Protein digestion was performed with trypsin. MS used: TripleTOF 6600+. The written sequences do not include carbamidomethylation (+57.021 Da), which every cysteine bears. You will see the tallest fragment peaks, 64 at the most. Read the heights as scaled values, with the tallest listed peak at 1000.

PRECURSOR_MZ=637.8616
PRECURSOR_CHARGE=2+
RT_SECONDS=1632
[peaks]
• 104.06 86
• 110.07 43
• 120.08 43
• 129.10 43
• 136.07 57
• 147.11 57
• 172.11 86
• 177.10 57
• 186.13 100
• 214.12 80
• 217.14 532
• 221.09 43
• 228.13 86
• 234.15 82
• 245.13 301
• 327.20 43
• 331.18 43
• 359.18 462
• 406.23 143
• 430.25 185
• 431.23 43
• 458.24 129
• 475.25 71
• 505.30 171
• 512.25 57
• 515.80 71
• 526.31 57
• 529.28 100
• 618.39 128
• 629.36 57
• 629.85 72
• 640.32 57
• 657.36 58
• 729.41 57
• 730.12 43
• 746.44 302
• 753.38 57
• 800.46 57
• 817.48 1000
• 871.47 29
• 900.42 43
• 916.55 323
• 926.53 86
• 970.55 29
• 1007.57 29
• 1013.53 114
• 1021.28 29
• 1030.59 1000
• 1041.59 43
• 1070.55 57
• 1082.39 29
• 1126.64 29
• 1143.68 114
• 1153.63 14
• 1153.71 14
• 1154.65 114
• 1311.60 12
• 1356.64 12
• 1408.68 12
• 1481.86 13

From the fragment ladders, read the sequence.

Charge 2+ and m/z 637.8616 put the neutral mass of the precursor at 1273.709 Da.

y-ion ladder, read starting at the C-terminus, from H2O plus a proton (19.018):
y1 147.11: +128.09 = K
y2 234.15: +87.04 = S
y4 406.23: +172.08 = a gap (could be A + T, in either order)
y5 505.30: +99.07 = V
y6 618.39: +113.09 = L/I
y7 746.44: +128.05 = Q
y8 817.48: +71.04 = A
y9 916.55: +99.07 = V
y10 1030.59: +114.04 = N
y11 1143.68: +113.09 = L/I
From: last y ion; to: whole peptide (MH+); difference: 131.04 = M

Start at 1.007 (a proton) and follow the b series from the N-terminus:
b2 245.13: +244.12 = a gap (could be F + P, or L/I + M, in either order)
b3 359.18: +114.05 = N
b4 458.24: +99.06 = V
b5 529.28: +71.04 = A
b ion 970.55: +441.27 = unidentified residues
b ion 1041.59: +71.04 = A
Delta mass, final b ion to full peptide (MH+ minus water): 215.12 = a gap (could be K + S, in either order)

Joining the ladders at b 970.55 and y 406.23: 101.06 = T

MLNVAQLVTASK matches; calculated mass 1273.706 Da. The mass differences alone cannot distinguish L from I.

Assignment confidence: 99%
Matched peaks:
ion	m/z
immonium M	104.06
y1-18	129.10
y1	147.11
a2	217.14
int. LN	228.13
y2	234.15
b2	245.13
a3	331.18
b3	359.18
y4	406.23
a4	430.25
b4	458.24
y5	505.30
b5-17	512.25
y10^2+	515.80
b5	529.28
y6	618.39
prec-17^2+	629.36
b6-17	640.32
y7-17	729.41
y7	746.44
y8-17	800.46
y8	817.48
y9	916.55
b9	970.55
y10	1030.59
b10	1041.59
y11-17	1126.64
y11	1143.68